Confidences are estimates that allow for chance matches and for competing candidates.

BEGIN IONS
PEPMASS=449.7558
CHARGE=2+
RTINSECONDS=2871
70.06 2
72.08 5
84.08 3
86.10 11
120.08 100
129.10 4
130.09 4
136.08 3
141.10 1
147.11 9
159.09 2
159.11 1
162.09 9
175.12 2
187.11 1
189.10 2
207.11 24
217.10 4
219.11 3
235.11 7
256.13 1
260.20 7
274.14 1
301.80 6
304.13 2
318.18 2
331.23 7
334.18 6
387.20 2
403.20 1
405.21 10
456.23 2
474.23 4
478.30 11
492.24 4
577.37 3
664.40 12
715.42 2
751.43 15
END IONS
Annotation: 72.08 is immonium V | 84.08 is immonium K-NH3 | 86.10 is immonium L/I | 120.08 is immonium F | 129.10 is y1-H2O | 130.09 is y1-NH3 | 147.11 is y1 | 159.11 is int SV-CO | 187.11 is int SV | 207.11 is a2 | 217.10 is b2-H2O | 219.11 is int FA | 235.11 is b2 | 256.13 is int SSV-H2O | 260.20 is y2 | 274.14 is int SSV | 304.13 is b3-H2O | 318.18 is int VFA | 331.23 is y3 | 334.18 is int SVF | 403.20 is b4-H2O | 405.21 is int SVFA | 478.30 is y4 | 577.37 is y5 | 664.40 is y6 | 751.43 is y7
Hits:
1. FSSVFAIK | 0.99
Error: +1.2 ppm
Protein match: Mannosyl-oligosaccharide glucosidase (SMACR_02532, A0A8S8ZRW4)
Protein's organism: Sordaria macrospora
Precursor neutral mass: 897.497 Da

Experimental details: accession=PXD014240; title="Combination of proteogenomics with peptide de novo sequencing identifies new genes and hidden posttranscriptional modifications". Biological source: Sordaria macrospora. The sample: strain: R19027 (wild type); genotype: wild type; genome: PRJNA391581; material: mycelium; time: 7 days; medium: BMM liquid medium; method: trypsin digestion, pH 8. Peptides were generated by digestion with trypsin.